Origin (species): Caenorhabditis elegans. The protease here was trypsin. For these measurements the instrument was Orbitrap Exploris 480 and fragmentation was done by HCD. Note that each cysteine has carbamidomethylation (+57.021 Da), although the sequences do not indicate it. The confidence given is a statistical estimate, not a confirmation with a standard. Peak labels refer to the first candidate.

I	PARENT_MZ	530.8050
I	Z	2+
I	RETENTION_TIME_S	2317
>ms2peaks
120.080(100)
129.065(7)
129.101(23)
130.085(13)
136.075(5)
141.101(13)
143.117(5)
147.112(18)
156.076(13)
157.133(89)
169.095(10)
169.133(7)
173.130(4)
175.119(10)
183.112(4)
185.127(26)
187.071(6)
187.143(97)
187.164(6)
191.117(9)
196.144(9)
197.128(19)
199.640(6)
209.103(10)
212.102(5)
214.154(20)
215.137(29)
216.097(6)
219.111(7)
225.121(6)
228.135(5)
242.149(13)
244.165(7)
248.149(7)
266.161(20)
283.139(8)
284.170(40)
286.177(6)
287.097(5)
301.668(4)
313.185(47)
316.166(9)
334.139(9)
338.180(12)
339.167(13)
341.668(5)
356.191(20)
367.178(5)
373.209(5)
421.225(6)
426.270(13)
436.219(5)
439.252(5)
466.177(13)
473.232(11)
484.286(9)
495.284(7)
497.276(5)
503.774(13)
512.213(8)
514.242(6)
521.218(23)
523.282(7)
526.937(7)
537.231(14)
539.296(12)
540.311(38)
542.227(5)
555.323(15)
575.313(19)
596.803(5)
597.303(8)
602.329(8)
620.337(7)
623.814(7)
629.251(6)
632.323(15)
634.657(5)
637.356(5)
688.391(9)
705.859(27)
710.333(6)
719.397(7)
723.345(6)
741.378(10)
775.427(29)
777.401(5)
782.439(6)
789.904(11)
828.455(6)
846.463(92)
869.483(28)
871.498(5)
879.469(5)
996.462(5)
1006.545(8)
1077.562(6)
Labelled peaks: 175.119 y1 | 187.143 a2 | 197.128 b2-18 | 215.137 b2 | 286.177 b3 | 373.209 b4 | 575.313 y5 | 688.391 y6 | 775.427 y7 | 828.455 y8-18 | 846.463 y8
Best candidate: TIASLAELSR (0.98)
Mods: none; Molecular formula: C45H81N13O16; Monoisotopic mass: 1059.5924 Da; Error: +2.8 ppm; Share of listed intensity explained: 23%; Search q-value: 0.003; Protein: DNA repair and recombination protein RAD54-like (rad-54.b, Q9U2S8); Residues: 784-793; Observed mass: 1059.595 Da; Order not fixed by the main ion series: T1-I2, A6-S9